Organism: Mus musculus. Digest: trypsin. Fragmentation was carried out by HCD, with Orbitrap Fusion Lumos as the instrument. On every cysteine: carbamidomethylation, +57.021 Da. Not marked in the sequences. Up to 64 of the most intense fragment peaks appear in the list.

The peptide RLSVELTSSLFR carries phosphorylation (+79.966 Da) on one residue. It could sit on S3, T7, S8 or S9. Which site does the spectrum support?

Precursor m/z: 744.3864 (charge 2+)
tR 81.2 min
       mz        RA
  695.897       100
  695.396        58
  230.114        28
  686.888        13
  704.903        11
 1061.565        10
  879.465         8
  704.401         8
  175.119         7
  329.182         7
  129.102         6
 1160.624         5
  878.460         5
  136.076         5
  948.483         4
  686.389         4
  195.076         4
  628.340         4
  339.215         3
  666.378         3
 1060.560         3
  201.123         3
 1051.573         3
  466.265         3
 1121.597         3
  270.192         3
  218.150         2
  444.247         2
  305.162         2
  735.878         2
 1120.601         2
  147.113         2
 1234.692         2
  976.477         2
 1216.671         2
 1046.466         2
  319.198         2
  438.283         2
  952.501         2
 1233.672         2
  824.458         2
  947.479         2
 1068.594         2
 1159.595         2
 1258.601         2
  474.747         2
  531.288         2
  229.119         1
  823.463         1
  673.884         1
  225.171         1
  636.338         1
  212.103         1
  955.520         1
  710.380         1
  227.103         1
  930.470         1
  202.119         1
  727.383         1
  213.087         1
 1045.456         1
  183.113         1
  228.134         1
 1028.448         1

The observation of y7 at 823.463, y8 at 952.501 and y9 at 1051.573 is consistent with S3 and inconsistent with T7. The assignment to S3 agrees with y7 at 823.463, y8 at 952.501 and y9 at 1051.573, while the assignment to S8 does not. Judged by y7 at 823.463, y8 at 952.501 and y9 at 1051.573, the fit is to S3 and not to S9. Site = S3; peptide = RLS[Phospho]VELTSSLFR.

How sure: confident
Identified fragments:
m/z 175.119: y1
m/z 270.192: b2
m/z 305.162: y2-NH3
m/z 339.215: b3-H3PO4
m/z 438.283: b4-H3PO4
m/z 695.396: precursor-H3PO4++
m/z 710.380: y6
m/z 735.878: precursor-NH3++
m/z 823.463: y7
m/z 952.501: y8
m/z 955.520: b9-H3PO4
m/z 1051.573: y9
m/z 1068.594: b10-H3PO4
m/z 1120.601: y10-H3PO4
m/z 1121.597: y10-H3PO4 isotope
m/z 1233.672: y11-H3PO4